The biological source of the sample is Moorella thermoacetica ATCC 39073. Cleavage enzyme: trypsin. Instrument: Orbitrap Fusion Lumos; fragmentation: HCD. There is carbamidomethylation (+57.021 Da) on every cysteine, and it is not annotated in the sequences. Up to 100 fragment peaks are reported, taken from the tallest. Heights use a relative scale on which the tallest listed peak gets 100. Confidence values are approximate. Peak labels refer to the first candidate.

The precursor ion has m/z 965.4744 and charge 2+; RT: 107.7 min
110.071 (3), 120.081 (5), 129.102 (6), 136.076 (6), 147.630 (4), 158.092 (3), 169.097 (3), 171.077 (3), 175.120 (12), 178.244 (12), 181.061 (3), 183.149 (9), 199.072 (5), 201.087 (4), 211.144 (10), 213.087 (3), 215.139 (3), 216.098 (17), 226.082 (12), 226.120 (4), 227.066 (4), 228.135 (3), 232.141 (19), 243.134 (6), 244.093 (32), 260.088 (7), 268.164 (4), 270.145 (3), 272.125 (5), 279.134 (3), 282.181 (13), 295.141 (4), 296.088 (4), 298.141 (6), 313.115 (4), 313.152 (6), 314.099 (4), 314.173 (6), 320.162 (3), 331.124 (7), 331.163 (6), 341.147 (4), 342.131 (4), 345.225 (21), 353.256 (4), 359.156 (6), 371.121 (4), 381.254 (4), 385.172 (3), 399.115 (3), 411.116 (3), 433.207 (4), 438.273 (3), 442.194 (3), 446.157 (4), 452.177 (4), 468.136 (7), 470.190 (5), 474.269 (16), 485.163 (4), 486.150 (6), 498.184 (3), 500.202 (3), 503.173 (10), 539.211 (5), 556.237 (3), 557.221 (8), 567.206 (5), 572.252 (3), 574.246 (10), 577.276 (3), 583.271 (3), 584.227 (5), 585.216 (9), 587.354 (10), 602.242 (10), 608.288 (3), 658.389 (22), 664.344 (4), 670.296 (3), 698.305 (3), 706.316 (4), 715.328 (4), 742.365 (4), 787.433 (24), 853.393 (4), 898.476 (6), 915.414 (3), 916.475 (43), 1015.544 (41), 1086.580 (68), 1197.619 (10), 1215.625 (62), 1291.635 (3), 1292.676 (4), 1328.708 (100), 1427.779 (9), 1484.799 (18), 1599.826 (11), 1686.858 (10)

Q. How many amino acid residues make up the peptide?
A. A total of 18 residues.

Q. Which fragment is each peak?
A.
175.120	y1 +R
232.141	y2 +G
345.225	y3 +I
474.269	y4 +E
587.354	y5 +L
658.389	y6 +A
787.433	y7 +E
916.475	y8 +E
1015.544	y9 +V
1086.580	y10 +A
1215.625	y11 +E
1328.708	y12 +L
1427.779	y13 +V
1484.799	y14 +G
1599.826	y15 +D
1686.858	y16 +S
244.093	b2 +NE
331.124	b3 +S
446.157	b4 +D
503.173	b5 +G
602.242	b6 +V
715.328	b7 +L
915.414	b9 +EA
158.092	y1-NH3
1197.619	y11-H2O
226.082	b2-H2O
227.066	b2-NH3
313.115	b3-H2O
314.099	b3-NH3
485.163	b5-H2O
486.150	b5-NH3
584.227	b6-H2O
585.216	b6-NH3
698.305	b7-NH3
216.098	a2
574.246	a6
201.087	int. EA
215.139	int. LE-CO
243.134	int. LE
260.088	int. SDG
272.125	int. DGV
314.173	int. LEA
359.156	int. SDGV

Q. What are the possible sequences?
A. NESDGVLEAVEEALEIGR
Certainty: very high, 99%

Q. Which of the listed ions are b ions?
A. b2, b3, b4, b5, b6, b7 and b9.

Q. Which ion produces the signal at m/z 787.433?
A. m/z 787.433 is due to y7, that is, the last 7 residues (EALEIGR), charge 1+.

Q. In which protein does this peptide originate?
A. Dihydroorotase (Moth_1302, Q2RIX4), residues 222 to 239; it is shared, with other genes numbering 1.